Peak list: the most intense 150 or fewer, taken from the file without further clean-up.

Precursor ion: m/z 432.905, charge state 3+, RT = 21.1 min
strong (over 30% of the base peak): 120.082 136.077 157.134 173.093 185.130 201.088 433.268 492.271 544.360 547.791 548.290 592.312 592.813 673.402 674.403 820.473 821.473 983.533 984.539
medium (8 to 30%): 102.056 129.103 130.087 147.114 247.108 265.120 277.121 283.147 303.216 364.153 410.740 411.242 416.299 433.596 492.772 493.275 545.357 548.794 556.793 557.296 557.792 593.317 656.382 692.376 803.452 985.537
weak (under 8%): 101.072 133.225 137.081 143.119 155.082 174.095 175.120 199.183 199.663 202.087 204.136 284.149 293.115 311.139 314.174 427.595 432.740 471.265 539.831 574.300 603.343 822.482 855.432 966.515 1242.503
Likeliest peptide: IAEYFEQLRK
Assignment confidence: 0.99
Mods: none; Molecular formula: C60H93N15O17; Backbone bonds with an ion: 9 of 9; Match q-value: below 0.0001; Source protein: Acetyl-CoA carboxylase (DEACI_2500, A0A8S0WGS3); Position in protein: 266-275; Neutral mass: 1295.693 Da; Order not shown by the fragments: none
Fragment annotation: y1+ +K 147.114, y2+ +R 303.216, y3+ +L 416.299, y4+ +Q 544.360, y5+ +E 673.402, y6+ +F 820.473, y6++ 410.740, y7+ +Y 983.533, y7++ 492.271, y8++ +E 556.793, y9++ +A 592.312, b2+ +IA 185.130, b3+ +E 314.174, y1-H2O+ 129.103, y1-NH3+ 130.087, y5-NH3+ 656.382, y6-NH3+ 803.452, y7-NH3+ 966.515, y8-H2O++ 547.791, a2+ 157.134, internal AE-CO 173.093, internal AE 201.088, internal EY-CO 265.120, internal FE 277.121, internal YF-CO 283.147, internal EY 293.115, internal YF 311.139, internal AEY 364.153, immonium Q 101.072, immonium E 102.056, immonium F 120.082, immonium Y 136.077, immonium Y 13C 137.081, internal AE-CO 13C 174.095, internal YF-CO 13C 284.149, y6++ 13C 411.242, y7++ 13C 492.772, y7++ 13C2 493.275, y8-H2O++ 13C 548.290, y8-H2O++ 13C2 548.794, y8++ 13C 557.296, y9++ 13C 592.813, y9++ 13C2 593.317, y5+ 13C 674.403, y6+ 13C 821.473, y6+ 13C2 822.482, y7+ 13C 984.539, y7+ 13C2 985.537

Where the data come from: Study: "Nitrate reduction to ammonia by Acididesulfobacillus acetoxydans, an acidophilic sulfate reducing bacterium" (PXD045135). Taxon: Acididesulfobacillus acetoxydans. Experimental condition: strain: DSM 29876; material: cells; medium: anoxic basal medium with glycerol and yeast extract; time: mid-exponential phase; treatment: nitrate as electron acceptor (20 mM nitrate). Protease used: trypsin. Which instrument and fragmentation? Orbitrap Exploris 480 and HCD.